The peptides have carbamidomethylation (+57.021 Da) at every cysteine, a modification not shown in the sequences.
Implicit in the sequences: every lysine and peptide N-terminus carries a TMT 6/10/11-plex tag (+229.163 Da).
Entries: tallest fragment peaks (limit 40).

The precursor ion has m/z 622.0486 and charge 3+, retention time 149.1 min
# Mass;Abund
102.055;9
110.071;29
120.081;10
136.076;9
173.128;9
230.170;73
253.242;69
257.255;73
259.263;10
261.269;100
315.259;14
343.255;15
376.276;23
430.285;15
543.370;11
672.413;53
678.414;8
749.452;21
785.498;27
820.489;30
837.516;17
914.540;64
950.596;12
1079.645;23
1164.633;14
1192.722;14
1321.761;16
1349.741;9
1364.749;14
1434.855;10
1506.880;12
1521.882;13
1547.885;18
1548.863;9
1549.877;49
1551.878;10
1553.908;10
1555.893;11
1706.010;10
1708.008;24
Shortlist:
#1 LSLELEIAAYRK, probability 99%
Modified residues: only the fixed ones; Calculated monoisotopic mass: 1863.1235 Da; Error: +0.2 ppm; Cleavages seen: 8 of 11; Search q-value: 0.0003
Matched peaks: {"imm E": 102.06, "imm Y": 136.08, "intact tag": 230.17, "a1": 315.26, "b1": 343.26, "y1": 376.28, "b2": 430.29, "b3": 543.37, "b4": 672.41, "y3-NH3": 678.41, "y4-NH3": 749.45, "b5": 785.50, "y5-NH3": 820.49, "y5": 837.52, "b6": 914.54, "y6": 950.60, "y7": 1079.65, "y8": 1192.72, "y9": 1321.76, "y10": 1434.86, "y11": 1521.88}

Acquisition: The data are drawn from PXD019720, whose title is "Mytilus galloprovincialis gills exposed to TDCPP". Species sampled: Mytilus galloprovincialis. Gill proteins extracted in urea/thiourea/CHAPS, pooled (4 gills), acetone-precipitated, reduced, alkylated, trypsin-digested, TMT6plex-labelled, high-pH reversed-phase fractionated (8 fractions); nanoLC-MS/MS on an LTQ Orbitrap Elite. Conditions of this sample: run type: fraction series; material: gills; mixed conditions: control, solvent control (acetone) and TDCPP 10 µg/L at 7 and 28 days; extract: high pH reversed-phase peptide fraction; fraction: fraction 6. Protein digestion was performed with trypsin. Instrument | LTQ Orbitrap Elite.